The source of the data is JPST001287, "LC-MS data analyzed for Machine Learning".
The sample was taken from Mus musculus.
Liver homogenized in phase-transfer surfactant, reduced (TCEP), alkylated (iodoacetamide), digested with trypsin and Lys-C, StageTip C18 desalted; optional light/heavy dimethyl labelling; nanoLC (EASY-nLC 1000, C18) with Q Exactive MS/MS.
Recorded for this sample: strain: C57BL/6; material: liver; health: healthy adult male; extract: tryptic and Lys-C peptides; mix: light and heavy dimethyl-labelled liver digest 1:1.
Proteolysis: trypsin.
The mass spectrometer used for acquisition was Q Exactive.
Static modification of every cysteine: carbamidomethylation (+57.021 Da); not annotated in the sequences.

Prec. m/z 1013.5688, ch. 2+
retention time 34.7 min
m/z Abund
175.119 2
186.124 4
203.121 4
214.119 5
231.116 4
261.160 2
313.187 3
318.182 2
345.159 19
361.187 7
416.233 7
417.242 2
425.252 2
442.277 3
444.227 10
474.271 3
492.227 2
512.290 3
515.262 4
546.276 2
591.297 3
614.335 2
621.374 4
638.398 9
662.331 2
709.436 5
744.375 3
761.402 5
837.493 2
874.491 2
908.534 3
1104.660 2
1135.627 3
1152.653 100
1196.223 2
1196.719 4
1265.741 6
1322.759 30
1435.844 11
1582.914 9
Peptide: MVNVFLGIPFAQAPVGPLR (confidence 99%)
Modifications: none; Formula: C96H152N24O22S; Precursor mass error: -0.2 ppm; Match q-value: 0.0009; From protein: Carboxylesterase 3B (Ces3b, Q8VCU1); Location: 59-77; Taxon: Mus musculus; Measured neutral mass: 2025.123 Da
Ions assigned:
175.12 → y1+
186.12 → internal-VN-CO
203.12 → a2+
214.12 → internal-VN
231.12 → b2+
261.16 → internal-FL
313.19 → internal-VNV
318.18 → internal-FLG
345.16 → b3+
361.19 → internal-NVF
416.23 → a4+
425.25 → y4-NH3+
442.28 → y4+
444.23 → b4+
474.27 → internal-NVFL
515.26 → internal-PFAQA
591.30 → b5+
621.37 → y6-NH3+
638.40 → y6+
709.44 → y7+
744.38 → b7-NH3+
761.40 → b7+
837.49 → y8+
874.49 → b8+
908.53 → y9+
1135.63 → y11-NH3+
1152.65 → y11+
1265.74 → y12+
1322.76 → y13+
1435.84 → y14+
1582.91 → y15+